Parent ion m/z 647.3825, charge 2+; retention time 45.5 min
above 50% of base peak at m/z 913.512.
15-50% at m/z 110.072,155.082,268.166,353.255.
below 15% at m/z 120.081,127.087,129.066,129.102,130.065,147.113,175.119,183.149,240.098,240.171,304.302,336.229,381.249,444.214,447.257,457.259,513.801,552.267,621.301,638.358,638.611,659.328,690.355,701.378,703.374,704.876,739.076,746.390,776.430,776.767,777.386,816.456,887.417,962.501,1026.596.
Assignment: GPILPLQAN[+0.9840]LTR - tentative; else GPILPLQ[+0.9840]ANLTR - tentative
Protein's organism: Homo sapiens
Fragment matches (top candidate): a2 = 127.087, b2 = 155.082, y1 = 175.119, a3 = 240.171, b3 = 268.166, a4 = 353.255, b4 = 381.249, y8²⁺ = 457.259, y9²⁺ = 513.801, y6 = 703.374, y7 = 816.456, y8 = 913.512, y9 = 1026.596

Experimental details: Origin (species): Homo sapiens. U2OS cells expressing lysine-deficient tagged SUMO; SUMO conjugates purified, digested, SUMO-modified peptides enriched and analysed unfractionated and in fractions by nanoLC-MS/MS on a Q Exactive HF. Recorded for this sample: strain: U2OS; material: cells; method: Q Exactive HF; fraction: F5. Protease for the digest: trypsin. Fragmentation method: HCD.